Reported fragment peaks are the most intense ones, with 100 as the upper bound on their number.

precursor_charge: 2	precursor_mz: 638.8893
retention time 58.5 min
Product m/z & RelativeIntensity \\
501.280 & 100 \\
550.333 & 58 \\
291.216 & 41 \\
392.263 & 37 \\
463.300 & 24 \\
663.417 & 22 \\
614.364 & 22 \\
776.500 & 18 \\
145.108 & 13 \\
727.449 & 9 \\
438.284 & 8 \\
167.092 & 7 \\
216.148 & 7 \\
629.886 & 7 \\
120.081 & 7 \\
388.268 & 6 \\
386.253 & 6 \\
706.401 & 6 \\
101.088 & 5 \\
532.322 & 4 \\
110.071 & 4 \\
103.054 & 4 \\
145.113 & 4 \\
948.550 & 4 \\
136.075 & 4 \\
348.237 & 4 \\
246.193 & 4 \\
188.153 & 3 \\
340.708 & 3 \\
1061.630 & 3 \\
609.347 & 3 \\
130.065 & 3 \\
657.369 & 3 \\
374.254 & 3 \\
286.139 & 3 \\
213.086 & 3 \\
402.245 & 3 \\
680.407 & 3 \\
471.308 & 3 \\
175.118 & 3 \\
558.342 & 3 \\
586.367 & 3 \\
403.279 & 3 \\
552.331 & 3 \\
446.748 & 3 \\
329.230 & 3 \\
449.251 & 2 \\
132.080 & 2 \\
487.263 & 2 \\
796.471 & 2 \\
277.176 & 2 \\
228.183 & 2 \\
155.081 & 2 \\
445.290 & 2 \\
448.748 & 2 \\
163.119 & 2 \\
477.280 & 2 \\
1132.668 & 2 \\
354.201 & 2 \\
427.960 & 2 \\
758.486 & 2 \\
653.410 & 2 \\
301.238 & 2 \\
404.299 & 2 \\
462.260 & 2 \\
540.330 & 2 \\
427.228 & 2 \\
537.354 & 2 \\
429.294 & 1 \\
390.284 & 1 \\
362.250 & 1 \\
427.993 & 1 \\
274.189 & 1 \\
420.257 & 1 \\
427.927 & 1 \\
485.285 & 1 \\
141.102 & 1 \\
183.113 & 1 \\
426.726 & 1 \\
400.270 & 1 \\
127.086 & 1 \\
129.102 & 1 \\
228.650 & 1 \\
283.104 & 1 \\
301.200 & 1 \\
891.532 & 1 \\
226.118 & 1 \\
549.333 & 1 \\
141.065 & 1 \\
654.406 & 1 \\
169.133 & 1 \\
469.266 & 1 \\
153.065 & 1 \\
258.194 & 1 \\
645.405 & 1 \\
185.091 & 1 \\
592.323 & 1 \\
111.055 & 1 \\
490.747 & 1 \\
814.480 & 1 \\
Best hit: (itraq4)-ALGDLISATK(itraq4) (prob. 99%)
Modifications: an iTRAQ 4-plex tag on the N-terminus and an iTRAQ 4-plex tag on K10
Molecular formula: C51[13C]6H101N13[15N]2O17
Bond coverage: 9 of 9
Observed mass: 1275.764 Da
Stretches of unproven order: none
Identified fragments:
mz,ion
145.108,whole tag
188.153,a1
216.148,b1
274.189,y1-NH3
286.139,int(LGD)
291.216,y1
301.238,a2
329.230,b2
374.254,y2-H2O
386.253,b3
392.263,y2
445.290,y3-H2O
463.300,y3
501.280,b4
532.322,y4-H2O
550.333,y4
586.367,a5
614.364,b5
629.886,precursor-H2O++
645.405,y5-H2O
663.417,y5
727.449,b6
758.486,y6-H2O
776.500,y6
796.471,b7-H2O
814.480,b7
891.532,y7
948.550,y8
1061.630,y9

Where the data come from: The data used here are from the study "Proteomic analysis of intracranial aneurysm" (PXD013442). Species of origin: Homo sapiens. Conditions of this sample: material: brain vessel tissue; groups in itraq mix: control and three intracranial aneurysm subgroups (pooled). Digestion enzyme: trypsin. Peptides were fragmented with HCD and the spectra were recorded on LTQ Orbitrap.